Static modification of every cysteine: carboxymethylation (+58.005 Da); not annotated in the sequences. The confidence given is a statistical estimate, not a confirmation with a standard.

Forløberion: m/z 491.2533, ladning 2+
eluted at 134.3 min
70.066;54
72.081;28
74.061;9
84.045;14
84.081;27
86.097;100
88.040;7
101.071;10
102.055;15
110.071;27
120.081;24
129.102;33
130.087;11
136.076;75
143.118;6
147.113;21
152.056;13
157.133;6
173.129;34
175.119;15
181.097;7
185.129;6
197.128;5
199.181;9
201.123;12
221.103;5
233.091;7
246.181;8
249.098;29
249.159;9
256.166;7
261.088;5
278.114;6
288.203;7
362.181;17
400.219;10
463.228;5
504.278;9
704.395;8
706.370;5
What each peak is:
  175.119 y1
  288.203 y2
  504.278 y4
  704.395 y6
  278.114 b2
  400.219 y3-NH3
  261.088 b2-NH3
  84.045 imm. E-H2O
  86.097 imm. L/I
  102.055 imm. E
  136.076 imm. Y
Proposed peptide: YNSLSELR
Confidence: very high
Modified residues: none
Molecular formula: C42H68N12O15
Error: -0.7 ppm
Bonds covered: 4 of 7
Neutral mass: 980.492 Da
Residues whose order the peaks leave open: Y1-N2, S3-L4, S5-E6

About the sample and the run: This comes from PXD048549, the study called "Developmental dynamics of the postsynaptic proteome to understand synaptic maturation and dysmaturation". Species in the dataset: Callithrix jacchus and Mus musculus. The digestion used trypsin. Instrument and fragmentation method: Q Exactive HF-X, HCD.